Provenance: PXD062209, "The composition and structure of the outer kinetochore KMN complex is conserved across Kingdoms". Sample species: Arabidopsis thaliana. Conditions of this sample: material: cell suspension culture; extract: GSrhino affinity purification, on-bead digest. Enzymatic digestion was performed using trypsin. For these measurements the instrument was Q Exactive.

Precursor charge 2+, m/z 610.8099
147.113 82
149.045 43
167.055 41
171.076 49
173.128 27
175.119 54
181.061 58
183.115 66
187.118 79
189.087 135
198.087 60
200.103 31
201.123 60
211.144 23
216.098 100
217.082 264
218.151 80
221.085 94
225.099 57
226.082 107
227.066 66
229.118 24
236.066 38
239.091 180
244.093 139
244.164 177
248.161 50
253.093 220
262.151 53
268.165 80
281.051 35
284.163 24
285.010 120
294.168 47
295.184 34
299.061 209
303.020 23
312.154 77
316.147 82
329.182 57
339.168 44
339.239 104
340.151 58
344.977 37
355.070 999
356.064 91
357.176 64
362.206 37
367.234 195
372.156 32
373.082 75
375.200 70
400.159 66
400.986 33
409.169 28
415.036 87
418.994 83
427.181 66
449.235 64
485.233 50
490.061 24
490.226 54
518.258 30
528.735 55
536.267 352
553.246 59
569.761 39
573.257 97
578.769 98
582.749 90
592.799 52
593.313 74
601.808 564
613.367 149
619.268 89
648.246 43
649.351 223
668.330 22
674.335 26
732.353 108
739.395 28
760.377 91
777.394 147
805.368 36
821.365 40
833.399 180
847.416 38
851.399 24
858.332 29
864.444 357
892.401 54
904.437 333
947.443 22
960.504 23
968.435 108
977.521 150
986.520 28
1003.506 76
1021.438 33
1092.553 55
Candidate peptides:
- QDISQISSNTK (prob. 99%)
Mods: none; Chemical formula: C49H85N15O21; Monoisotopic mass: 1219.6044 Da; Precursor mass error: +0.7 ppm; Intensity explained: 29%; Cleavages seen: 9 of 10; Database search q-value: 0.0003; Measured neutral mass: 1219.605 Da; Stretches of unproven order: S4-Q5
Labelled peaks: 147.113 (y1) | 216.098 (a2) | 226.082 (b2-H2O) | 227.066 (b2-NH3) | 244.093 (b2) | 248.161 (y2) | 329.182 (a3) | 339.168 (b3-H2O) | 340.151 (b3-NH3) | 357.176 (b3) | 362.206 (y3) | 427.181 (b4-NH3) | 449.235 (y4) | 518.258 (y5-H2O) | 536.267 (y5) | 601.808 (precursor-H2O^2) | 649.351 (y6) | 668.330 (b6-NH3) | 760.377 (y7-NH3) | 847.416 (y8-NH3) | 864.444 (y8) | 960.504 (y9-NH3) | 977.521 (y9) | 1092.553 (y10)
Apparently also in the isolation window: DHFM[Oxidation]TPEEAK/2 at m/z 610.77, with 218.151 (y2) | 253.093 (b2) | 400.159 (b3) | 648.246 (b5) | 674.335 (y6) | 821.365 (y7) | 968.435 (y8)